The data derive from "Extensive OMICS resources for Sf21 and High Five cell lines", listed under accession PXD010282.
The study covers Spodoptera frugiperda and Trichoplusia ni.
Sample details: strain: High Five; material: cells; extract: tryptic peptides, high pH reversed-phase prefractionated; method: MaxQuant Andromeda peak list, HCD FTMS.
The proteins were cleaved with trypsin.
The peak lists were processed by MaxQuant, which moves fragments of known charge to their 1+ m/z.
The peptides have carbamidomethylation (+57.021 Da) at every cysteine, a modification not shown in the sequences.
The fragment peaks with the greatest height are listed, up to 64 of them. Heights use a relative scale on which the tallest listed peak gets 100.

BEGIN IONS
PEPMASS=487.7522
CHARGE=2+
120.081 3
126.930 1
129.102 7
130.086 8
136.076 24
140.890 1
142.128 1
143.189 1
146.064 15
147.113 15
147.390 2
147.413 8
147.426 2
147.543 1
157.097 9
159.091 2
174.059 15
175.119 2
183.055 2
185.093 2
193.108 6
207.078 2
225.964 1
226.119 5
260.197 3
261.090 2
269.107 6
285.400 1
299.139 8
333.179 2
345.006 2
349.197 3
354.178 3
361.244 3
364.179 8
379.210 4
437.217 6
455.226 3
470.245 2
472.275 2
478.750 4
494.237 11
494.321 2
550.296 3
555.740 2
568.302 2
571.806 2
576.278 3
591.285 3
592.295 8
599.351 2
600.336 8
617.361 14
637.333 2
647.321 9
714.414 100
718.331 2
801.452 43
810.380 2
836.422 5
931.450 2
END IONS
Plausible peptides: {"[Acetyl]-MSPQQTIK": "99%"}
Chemical formula: C41H71N11O14S | Matched intensity: 64% | Protein's organism: Trichoplusia ni | Precursor neutral mass: 973.490 Da | Order not fixed by the main ion series: none
Annotation: y1-H2O (129.102), y1-NH3 (130.086), a1 (146.064), y1 (147.113), int(SP-CO) (157.097), b1 (174.059), int(SP) (185.093), int(PQ) (226.119), y2 (260.197), b2 (261.090), y6-NH3²⁺ (349.197), int(PQQ) (354.178), y3 (361.244), int(PQQT) (455.226), y4-NH3 (472.275), precursor-H2O²⁺ (478.750), y5-H2O (599.351), y5-NH3 (600.336), y5 (617.361), y6 (714.414), y7 (801.452), b7-H2O (810.380)